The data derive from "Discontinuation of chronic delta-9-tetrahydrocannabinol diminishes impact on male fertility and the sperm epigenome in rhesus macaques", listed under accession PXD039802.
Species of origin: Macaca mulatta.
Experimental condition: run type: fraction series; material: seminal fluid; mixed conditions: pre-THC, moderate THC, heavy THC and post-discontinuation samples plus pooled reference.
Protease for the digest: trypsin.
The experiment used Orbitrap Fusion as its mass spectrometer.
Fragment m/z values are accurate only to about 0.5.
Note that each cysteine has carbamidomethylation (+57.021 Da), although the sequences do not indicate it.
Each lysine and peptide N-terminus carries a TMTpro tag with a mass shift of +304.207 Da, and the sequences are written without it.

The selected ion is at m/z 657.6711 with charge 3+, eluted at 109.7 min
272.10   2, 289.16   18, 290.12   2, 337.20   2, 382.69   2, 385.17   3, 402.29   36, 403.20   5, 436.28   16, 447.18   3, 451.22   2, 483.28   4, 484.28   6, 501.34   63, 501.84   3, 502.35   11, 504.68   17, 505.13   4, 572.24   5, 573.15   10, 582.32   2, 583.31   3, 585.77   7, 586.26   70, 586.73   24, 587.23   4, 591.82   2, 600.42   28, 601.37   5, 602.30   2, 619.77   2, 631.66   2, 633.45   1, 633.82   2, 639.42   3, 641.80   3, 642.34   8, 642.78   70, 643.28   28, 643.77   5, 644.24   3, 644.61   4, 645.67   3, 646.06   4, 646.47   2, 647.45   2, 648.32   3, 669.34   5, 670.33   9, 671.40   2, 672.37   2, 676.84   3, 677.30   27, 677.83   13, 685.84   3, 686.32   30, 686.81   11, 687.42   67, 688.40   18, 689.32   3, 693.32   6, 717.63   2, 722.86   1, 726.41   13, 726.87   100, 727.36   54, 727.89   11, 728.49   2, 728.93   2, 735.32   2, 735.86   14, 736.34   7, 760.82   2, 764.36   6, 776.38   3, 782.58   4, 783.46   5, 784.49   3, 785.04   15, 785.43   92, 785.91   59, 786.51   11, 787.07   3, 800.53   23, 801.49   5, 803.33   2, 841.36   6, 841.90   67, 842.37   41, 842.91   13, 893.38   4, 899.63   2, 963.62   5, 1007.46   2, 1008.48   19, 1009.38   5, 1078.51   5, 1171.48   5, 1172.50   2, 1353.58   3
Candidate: MPCAEDYLSVVLNR
Probability: 99%
Elemental formula: C79[13C]7H140N20[15N]2O26S2 | Precursor mass error: -0.6 ppm | Share of listed intensity explained: 64% | Bonds covered: 11 of 13 | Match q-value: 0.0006 | Neutral mass: 1969.991 Da | Stretches of unproven order: P2-C3, N13-R14
Assigned peaks: 289.16 = y2, 402.29 = y3, 403.20 = y3 M+1, 436.28 = b1, 483.28 = y4-H2O, 484.28 = y4-NH3, 501.34 = y4, 586.26 = b7++, 600.42 = y5, 601.37 = y5 M+1, 633.82 = b8-H2O++, 642.78 = b8++, 670.33 = y6-NH3, 671.40 = y6-NH3 M+1, 677.30 = b9-H2O++, 686.32 = b9++, 687.42 = y6, 688.40 = y6 M+1, 693.32 = b3, 726.87 = b10-H2O++, 735.86 = b10++, 764.36 = b4, 776.38 = b11-H2O++, 783.46 = y7-NH3, 784.49 = y7-NH3 M+1, 785.43 = b11++, 800.53 = y7, 801.49 = y7 M+1, 841.90 = b12++, 893.38 = b5, 963.62 = y8, 1008.48 = b6, 1009.38 = b6 M+1, 1171.48 = b7, 1172.50 = b7 M+1